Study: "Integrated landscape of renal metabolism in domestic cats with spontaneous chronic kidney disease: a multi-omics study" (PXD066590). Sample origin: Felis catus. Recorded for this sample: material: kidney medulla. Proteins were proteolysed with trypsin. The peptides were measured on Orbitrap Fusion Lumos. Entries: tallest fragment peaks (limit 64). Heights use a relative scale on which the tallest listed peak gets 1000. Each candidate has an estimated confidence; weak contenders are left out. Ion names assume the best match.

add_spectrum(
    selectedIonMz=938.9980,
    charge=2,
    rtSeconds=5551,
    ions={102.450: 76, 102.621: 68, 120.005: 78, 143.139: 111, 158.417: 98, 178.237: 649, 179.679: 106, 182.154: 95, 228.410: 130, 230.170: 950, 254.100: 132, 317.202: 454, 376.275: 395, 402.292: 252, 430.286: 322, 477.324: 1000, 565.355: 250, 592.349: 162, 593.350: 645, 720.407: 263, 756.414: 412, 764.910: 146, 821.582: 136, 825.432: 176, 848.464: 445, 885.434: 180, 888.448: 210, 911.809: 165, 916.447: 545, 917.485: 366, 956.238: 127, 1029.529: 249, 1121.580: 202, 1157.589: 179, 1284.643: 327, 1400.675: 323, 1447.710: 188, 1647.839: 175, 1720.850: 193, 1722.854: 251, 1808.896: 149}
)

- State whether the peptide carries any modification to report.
  Yes, the peptide bears a TMT 6/10/11-plex tag on the N-terminus, carbamidomethylation on C5 and a TMT 6/10/11-plex tag on K11.

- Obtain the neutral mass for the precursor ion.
  The m/z less the proton mass (1.00728), all multiplied by 2, is 1875.981 Da.

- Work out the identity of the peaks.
  y1 (376.275), y2 (477.324), y3 (592.349), y4 (720.407), y5 (848.464), y7 (1121.580), y8 (1284.643), y9 (1447.710), b1 (317.202), b2 (430.286), b3 (593.350), b4 (756.414), b5 (916.447), b6 (1029.529), b7 (1157.589), b9 (1400.675), a2 (402.292), a3 (565.355), a5 (888.448), intact tag (230.170)

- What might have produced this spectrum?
  [TMT6plex]-SLYYC[Carbamidomethyl]IQQDTK[TMT6plex] (confidence 0.99)

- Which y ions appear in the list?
  y1, y2, y3, y4, y5, y7, y8 and y9.

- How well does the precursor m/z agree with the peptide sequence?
  m/z calculated: 938.9976. Resulting error: +0.4 ppm.

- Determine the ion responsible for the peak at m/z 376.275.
  The m/z 376.275 peak is y1, meaning the last residue (K), charge 1+.

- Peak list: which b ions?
  b1, b2, b3, b4, b5, b6, b7 and b9.